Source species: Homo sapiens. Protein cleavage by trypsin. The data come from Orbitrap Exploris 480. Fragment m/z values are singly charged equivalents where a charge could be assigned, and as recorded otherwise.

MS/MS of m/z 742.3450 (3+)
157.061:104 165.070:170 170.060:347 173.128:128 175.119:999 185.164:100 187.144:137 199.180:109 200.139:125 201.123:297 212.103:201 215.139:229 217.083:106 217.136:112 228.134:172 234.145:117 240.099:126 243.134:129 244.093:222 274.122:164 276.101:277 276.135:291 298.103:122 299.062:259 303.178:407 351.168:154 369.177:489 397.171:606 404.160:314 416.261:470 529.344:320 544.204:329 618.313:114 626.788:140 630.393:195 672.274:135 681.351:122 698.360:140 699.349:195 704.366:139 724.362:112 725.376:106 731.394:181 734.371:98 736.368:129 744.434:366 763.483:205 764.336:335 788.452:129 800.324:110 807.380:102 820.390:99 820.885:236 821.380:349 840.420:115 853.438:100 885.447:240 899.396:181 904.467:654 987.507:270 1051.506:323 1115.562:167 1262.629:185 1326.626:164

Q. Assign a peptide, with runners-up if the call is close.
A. [-17.0265]-QDAVM[+15.9949]QQVFQM[+15.9949]C[+57.0215]NTLLQR - secure, 99%

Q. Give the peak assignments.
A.
ion	m/z
y1	175.119
y7	904.467
b4	397.171
a4	369.177
y3	416.261
y2	303.178
y6	744.434
b5	544.204
y8	1051.506
y4	529.344
internal-M[+15.9949]QQ	404.160
y8-CH4SO	987.507
y5	630.393
y10-CH4SO	1262.629
b8	899.396
y9-CH4SO	1115.562
y10	1326.626
b3	298.103
b7	800.324

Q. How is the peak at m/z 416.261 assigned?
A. For m/z 416.261, the assignment is y3: the last 3 residues (LQR), charge 1+.

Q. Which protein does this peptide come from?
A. Serine-protein kinase ATM (ATM, Q13315), residues 2724 to 2741.

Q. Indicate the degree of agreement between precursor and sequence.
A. Since the calculated m/z is 742.3431, the error works out to +2.5 ppm.

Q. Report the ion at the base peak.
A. The signal at m/z 175.119 corresponds to y1, namely the last residue (R), charge 1+.